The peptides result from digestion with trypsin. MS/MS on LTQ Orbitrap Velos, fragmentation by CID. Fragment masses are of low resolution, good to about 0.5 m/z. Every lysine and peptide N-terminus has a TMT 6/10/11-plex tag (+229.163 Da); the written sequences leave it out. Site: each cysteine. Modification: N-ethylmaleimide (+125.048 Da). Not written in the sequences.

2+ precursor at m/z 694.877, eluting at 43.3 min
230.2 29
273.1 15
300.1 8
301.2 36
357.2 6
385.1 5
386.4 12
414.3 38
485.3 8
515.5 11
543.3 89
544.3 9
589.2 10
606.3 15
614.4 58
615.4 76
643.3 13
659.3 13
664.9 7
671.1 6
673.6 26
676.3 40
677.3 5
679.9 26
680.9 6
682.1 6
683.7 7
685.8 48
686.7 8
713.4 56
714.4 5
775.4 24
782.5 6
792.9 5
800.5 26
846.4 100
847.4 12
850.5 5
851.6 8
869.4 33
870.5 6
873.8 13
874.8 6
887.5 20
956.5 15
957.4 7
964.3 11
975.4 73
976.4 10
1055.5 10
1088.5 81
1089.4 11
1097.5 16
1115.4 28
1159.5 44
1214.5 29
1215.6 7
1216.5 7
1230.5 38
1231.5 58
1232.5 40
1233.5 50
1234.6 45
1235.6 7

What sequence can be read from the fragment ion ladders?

A precursor at m/z 694.877 with charge 2+ means a neutral mass of 1387.739 Da.

The y-ion series, read from the C-terminus, with a start of 19.018 (water plus a proton):
y(n) 589.2: +570.2 = residues left unassigned
y(n) 676.3: +87.1 = S
y(n) 775.4: +99.1 = V
y(n) 846.4: +71.0 = A
y(n) 975.4: +129.0 = E
y(n) 1088.5: +113.1 = L/I
Remaining mass between the last y ion and MH+: 300.2 = A with the terminal +229.16

Series: b; read from: N-terminus; start: a proton (1.007):
b1 301.2: +300.2 = A with the terminal +229.16
b2 414.3: +113.1 = L/I
b3 543.3: +129.0 = E
b4 614.4: +71.1 = A
b5 713.4: +99.0 = V
b6 800.5: +87.1 = S
b7 887.5: +87.0 = S
b8 1115.4: +227.9 = C(+125.05)
b9 1214.5: +99.1 = V
MH+ less water exceeds the last b ion by 156.2, corresponding to R

Matched peptide: ALEAVSSCVR. Calculated mass: 1387.733 Da. Caveat: nothing in these steps tells L from I.

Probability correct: 99%
Annotation: {"273.1": "a1", "301.2": "b1", "386.4": "a2", "414.3": "b2", "485.3": "y3-NH3", "515.5": "a3", "543.3": "b3", "544.3": "b3+i", "589.2": "y4", "614.4": "b4", "659.3": "y5-NH3", "676.3": "y5", "677.3": "y5+i", "685.8": "precursor-H2O(2+)", "713.4": "b5", "714.4": "b5+i", "775.4": "y6", "782.5": "b6-H2O", "800.5": "b6", "846.4": "y7", "847.4": "y7+i", "869.4": "b7-H2O", "870.5": "b7-H2O+i", "887.5": "b7", "975.4": "y8", "976.4": "y8+i", "1088.5": "y9", "1089.4": "y9+i", "1097.5": "b8-H2O", "1115.4": "b8", "1214.5": "b9", "1215.6": "b9+i"}